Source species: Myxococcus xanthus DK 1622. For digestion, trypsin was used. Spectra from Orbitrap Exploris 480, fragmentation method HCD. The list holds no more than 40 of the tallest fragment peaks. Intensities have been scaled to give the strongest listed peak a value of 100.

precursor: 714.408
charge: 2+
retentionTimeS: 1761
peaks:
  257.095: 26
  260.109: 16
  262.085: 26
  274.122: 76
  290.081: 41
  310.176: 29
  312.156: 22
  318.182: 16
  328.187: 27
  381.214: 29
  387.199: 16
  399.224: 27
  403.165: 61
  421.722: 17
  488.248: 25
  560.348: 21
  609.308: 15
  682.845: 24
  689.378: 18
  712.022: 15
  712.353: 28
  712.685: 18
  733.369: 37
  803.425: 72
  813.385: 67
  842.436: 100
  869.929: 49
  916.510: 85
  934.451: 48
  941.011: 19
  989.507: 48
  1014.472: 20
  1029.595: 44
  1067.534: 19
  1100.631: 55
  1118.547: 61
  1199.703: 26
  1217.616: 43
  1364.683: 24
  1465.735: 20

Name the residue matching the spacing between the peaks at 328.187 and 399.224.
The residue mass of alanine (A) is 71.037, which matches the gap of 71.037.

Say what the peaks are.
689.378 y7, 803.425 y8, 916.510 y9, 1029.595 y10, 1100.631 y11, 1199.703 y12, 328.187 b3, 399.224 b4, 310.176 b3-18, 381.214 b4-18

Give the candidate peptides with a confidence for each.
EVVALLNEGGSVLK (confidence 0.99)
Probably mixed in: LC[Carbamidomethyl]ELC[Carbamidomethyl]TFVEFPKETPDR (3+), giving 274.122 b2, 387.199 y3, 403.165 b3, 488.248 y4, 842.436 y7, 989.507 y8, 1118.547 y9, 1217.616 y10, 1364.683 y11, 1465.735 y12